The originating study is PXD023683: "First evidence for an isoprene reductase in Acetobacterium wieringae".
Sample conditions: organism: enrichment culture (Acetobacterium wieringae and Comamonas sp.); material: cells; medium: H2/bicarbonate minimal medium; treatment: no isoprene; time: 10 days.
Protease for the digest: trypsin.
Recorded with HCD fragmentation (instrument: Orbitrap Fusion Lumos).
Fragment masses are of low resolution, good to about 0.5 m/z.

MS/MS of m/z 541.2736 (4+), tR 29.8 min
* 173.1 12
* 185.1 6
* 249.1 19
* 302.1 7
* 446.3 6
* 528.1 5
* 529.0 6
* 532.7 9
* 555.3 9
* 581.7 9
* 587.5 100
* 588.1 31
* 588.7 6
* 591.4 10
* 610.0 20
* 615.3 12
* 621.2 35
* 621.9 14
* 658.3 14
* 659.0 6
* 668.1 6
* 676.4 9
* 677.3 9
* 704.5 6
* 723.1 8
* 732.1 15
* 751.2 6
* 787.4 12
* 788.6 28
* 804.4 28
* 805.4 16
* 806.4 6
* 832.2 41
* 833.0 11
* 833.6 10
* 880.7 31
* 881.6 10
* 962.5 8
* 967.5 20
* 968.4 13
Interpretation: DGETPSLEDKKEEITETLK (prob. 0.99)
Formula: C91H152N22O38
Precursor error: +0.7 ppm
Bond coverage: 11 of 18
Precursor neutral mass: 2161.065 Da
Order taken from the database: D1-G2, E8-D9, T15-K19
Labelled peaks: b2 (173.1), b3 (302.1), y14 3+ (555.3), b6 or y15 3+ (587.5), y5 (591.4), y10 2+ (610.0), y16 3+ (621.2), y6 (704.5), y12-H2O 2+ (723.1), y12 2+ (732.1), y13 2+ (788.6), y14 2+ (832.2), y7 (833.6), y15 2+ (880.7), y8 (962.5)